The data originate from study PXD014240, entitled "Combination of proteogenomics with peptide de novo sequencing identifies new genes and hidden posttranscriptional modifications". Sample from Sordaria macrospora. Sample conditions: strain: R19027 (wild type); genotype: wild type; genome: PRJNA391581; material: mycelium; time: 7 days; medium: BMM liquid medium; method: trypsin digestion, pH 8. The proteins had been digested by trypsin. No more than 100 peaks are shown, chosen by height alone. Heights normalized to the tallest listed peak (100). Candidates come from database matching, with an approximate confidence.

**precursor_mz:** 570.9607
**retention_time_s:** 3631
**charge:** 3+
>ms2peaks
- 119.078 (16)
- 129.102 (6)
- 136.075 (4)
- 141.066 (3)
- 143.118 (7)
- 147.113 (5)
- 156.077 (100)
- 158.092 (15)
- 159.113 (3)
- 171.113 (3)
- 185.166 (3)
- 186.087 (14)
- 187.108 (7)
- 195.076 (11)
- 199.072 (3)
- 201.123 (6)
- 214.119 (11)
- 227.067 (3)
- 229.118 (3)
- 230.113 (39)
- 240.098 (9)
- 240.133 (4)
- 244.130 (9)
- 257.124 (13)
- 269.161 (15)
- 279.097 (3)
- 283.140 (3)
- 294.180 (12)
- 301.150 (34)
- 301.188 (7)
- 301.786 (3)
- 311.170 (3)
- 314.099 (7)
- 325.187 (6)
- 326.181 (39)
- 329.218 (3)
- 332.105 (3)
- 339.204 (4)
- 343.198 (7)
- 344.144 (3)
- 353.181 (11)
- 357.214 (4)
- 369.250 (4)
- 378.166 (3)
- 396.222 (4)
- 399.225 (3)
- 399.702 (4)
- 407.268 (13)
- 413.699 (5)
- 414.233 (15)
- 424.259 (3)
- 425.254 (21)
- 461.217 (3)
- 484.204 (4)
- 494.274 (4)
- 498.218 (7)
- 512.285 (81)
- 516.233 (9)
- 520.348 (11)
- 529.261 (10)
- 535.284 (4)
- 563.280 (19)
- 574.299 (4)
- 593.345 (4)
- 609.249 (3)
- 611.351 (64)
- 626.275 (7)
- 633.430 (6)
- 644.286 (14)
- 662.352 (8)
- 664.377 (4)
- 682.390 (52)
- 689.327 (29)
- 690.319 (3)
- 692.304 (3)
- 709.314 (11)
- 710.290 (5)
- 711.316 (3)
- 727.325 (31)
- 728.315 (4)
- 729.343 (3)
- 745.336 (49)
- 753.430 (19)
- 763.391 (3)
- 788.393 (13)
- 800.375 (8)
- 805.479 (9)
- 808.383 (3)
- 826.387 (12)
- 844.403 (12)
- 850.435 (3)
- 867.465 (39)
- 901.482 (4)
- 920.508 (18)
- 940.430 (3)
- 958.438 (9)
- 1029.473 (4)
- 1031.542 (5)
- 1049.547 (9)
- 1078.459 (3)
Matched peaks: 156.08 is y1 +H, 269.16 is y2 +I, 326.18 is y3 +G, 425.25 is y4 +V, 512.29 is y5 +S, 611.35 is y6 +V, 682.39 is y7 +A, 753.43 is y8 +A, 867.47 is y9 +N, 230.11 is b2 +TQ, 301.15 is b3 +A, 414.23 is b4 +L, 529.26 is b5 +D, 644.29 is b6 +D, 745.34 is b7 +T, 844.40 is b8 +V, 958.44 is b9 +N, 1029.47 is b10 +A, 494.27 is y5-H2O, 593.35 is y6-H2O, 664.38 is y7-H2O, 850.44 is y9-NH3, 283.14 is b3-H2O, 396.22 is b4-H2O, 626.28 is b6-H2O, 727.33 is b7-H2O, 728.32 is b7-NH3, 826.39 is b8-H2O, 940.43 is b9-H2O, 143.12 is int(AV-CO), 158.09 is int(NA-CO), 159.11 is int(VS-CO), 171.11 is int(AV), 186.09 is int(NA), 187.11 is int(VS), 201.12 is int(TV), 214.12 is int(VN), 229.12 is int(LD), 244.13 is int(SVG), 257.12 is int(NAA), 343.20 is int(VSVG), 344.14 is int(LDD), 357.21 is int(AVSV)
Plausible peptides: {"TQALDDTVNAAVSVGIH": "99%"}
PTMs: none; Error: +1.1 ppm; Share of listed intensity explained: 68%; Bond coverage: 15 of 16; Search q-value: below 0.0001; Protein match: Uncharacterized protein (SMACR_01351, A0A8S8ZR45); Position in protein: 300-316; Measured neutral mass: 1709.860 Da; Termini: one end was not made by the enzyme; Residues the ladder does not order: T1-Q2